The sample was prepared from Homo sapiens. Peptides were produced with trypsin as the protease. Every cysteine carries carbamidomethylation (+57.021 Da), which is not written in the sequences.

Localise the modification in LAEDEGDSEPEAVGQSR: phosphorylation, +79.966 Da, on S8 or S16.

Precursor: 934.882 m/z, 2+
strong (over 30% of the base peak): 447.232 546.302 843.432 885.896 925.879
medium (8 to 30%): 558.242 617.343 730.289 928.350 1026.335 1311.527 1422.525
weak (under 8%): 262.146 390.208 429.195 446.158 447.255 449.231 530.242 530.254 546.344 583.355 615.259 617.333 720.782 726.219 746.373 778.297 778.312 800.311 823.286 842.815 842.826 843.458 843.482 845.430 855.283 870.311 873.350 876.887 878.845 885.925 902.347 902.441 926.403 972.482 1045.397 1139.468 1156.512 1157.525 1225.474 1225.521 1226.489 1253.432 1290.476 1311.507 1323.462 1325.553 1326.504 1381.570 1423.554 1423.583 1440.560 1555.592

Take y4 at 447.232, y5 at 546.302 and y8 at 843.432: this evidence fits S8 and not S16. The site turns out to be S8: LAEDEGDS[Phospho]EPEAVGQSR.

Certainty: 99%
Matched peaks: 447.232 = y4, 885.896 = parent-H3PO4 2+, 843.432 = y8, 546.302 = y5, 925.879 = parent-H2O 2+, 928.350 = b9-H3PO4, 730.289 = b7, 558.242 = b5, 1026.335 = b9, 1422.525 = b13, 1311.527 = y12, 617.333 = y6, 778.297 = y14 2+, 972.482 = y9, 842.815 = y15 2+, 390.208 = y3, 746.373 = y7, 1139.468 = y10, 1423.554 = y13-NH3, 262.146 = y2, 720.782 = y13 2+, 1323.462 = b12, 530.242 = a5, 1555.592 = y14, 615.259 = b6, 429.195 = b4, 1157.525 = y11-H3PO4 13C, 1381.570 = b14-H3PO4, 1440.560 = y13, 1156.512 = y11-H3PO4, 1225.474 = b12-H3PO4